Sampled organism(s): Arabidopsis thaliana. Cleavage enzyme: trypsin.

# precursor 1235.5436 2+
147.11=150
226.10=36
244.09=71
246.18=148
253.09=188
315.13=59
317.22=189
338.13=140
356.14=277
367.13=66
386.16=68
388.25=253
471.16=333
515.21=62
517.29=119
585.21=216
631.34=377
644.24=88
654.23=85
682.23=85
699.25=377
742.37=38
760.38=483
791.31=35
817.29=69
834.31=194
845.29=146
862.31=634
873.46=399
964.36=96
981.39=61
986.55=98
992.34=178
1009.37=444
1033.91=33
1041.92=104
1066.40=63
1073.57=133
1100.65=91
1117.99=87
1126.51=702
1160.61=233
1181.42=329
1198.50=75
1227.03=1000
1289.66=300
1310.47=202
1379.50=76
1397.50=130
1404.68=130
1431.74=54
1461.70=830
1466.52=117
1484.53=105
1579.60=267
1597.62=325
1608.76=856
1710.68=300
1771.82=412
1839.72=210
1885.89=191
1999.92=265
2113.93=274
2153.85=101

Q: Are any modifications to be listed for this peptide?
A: None to report.

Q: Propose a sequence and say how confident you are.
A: {"SMHDNNYFGDESSIIENEAAVK": 0.99}

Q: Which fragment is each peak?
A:
y1	147.11
int(EN)	244.09
y2	246.18
int(HD)	253.09
int(NEA)	315.13
y3	317.22
b3-H2O	338.13
b3	356.14
int(HDN)	367.13
int(NEAA)	386.16
y4	388.25
b4	471.16
y5	517.29
b5	585.21
y6	631.34
b6-NH3	682.23
b6	699.25
y7-H2O	742.37
y7	760.38
a7	834.31
b7-NH3	845.29
b7	862.31
y8	873.46
a8	981.39
y9	986.55
b8-NH3	992.34
b8	1009.37
b18(2+)	1041.92
b9	1066.40
y10	1073.57
y20-NH3(2+)	1117.99
y20(2+)	1126.51
y11	1160.61
b10	1181.42
prec-NH3(2+)	1227.03
y12	1289.66
b11	1310.47
b12-H2O	1379.50
b12	1397.50
y13	1404.68
y14	1461.70
b13-H2O	1466.52
b13	1484.53
b14-H2O	1579.60
b14	1597.62
y15	1608.76
b15	1710.68
y16	1771.82
b16	1839.72
y17	1885.89
y18	1999.92
b19	2153.85